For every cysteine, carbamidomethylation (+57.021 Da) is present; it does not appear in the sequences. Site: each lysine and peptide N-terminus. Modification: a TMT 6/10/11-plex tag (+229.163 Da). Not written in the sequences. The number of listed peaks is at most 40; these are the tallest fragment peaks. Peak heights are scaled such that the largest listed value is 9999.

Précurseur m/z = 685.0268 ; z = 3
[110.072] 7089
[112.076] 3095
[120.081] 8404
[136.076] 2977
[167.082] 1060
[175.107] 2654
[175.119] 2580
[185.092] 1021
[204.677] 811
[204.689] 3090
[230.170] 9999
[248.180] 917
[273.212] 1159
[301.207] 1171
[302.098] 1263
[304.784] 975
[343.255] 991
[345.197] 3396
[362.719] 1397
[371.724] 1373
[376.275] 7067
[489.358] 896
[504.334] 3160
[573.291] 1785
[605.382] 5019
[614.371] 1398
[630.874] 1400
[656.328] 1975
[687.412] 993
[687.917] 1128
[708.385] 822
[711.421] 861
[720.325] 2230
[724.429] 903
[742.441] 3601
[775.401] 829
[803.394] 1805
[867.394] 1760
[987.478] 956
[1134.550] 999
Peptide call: DWPITGGNANIPPVESR as its M+1 isotope
Certainty: outside chance, 10%
Could also be: DWPITGGN(+0.98)ANIPPVESR [outside chance, 10%]; DWPITGGNAN(+0.98)IPPVESR [outside chance, 5%]
The 1 Da shift has two readings: isotope or deamidation.
Precursor neutral mass: 2052.059 Da (M+1 peak)
Explained peaks under the best match: 175.12 is y1, 230.17 is whole tag, 345.20 is b1, 656.33 is y13(2+)

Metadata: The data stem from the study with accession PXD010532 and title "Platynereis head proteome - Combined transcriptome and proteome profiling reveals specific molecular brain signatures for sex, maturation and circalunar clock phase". The sample originates from Platynereis dumerilii. The digesting enzyme was trypsin. Instrument: Q Exactive; fragmentation: HCD.